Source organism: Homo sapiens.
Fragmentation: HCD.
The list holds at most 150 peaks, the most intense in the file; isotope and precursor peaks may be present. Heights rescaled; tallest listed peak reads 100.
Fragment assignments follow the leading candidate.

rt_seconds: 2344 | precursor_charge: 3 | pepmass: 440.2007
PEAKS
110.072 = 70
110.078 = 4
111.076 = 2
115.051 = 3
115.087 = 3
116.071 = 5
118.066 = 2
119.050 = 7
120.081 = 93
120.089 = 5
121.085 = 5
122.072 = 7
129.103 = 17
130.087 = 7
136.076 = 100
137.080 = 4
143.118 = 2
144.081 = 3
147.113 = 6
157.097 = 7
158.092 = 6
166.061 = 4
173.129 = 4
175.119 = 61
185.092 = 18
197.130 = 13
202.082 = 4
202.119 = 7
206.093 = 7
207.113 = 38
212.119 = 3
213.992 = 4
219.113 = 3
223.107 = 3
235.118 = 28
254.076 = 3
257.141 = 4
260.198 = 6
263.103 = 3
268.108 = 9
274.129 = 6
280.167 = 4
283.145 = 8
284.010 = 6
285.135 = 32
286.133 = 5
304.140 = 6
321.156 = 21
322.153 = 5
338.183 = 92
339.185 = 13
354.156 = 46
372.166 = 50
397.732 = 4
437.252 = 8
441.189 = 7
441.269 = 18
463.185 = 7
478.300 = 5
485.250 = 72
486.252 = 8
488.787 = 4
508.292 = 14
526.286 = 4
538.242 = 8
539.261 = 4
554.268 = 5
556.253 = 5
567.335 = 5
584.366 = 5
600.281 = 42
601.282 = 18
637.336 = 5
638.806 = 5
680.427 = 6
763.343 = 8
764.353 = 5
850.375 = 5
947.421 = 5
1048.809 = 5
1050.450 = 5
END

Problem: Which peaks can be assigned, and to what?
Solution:
mz,ion
175.119,y1+ +R
338.183,y2+ +Y
485.250,y3+ +F
600.281,y4+ +D
763.343,y5+ +Y
850.375,y6+ +S
947.421,y7+ +P
372.166,b3+ +SFH
556.253,b5+ +PS
158.092,y1-NH3+
321.156,y2-NH3+
354.156,b3-H2O+
538.242,b5-H2O+
207.113,a2+
157.097,int PS-CO
185.092,int PS
235.118,int HP
257.141,int FH-CO
263.103,int DF
285.135,int FH
304.140,int HPS-H2O
322.153,int HPS
463.185,int PSYD
110.072,immonium H
120.081,immonium F
136.076,immonium Y
111.076,immonium H 13C
121.085,immonium F 13C
137.080,immonium Y 13C
339.185,y2+ 13C
486.252,y3+ 13C
601.282,y4+ 13C
764.353,y5+ 13C

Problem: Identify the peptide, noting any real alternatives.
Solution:
1. SFHPSYDFYR	very strong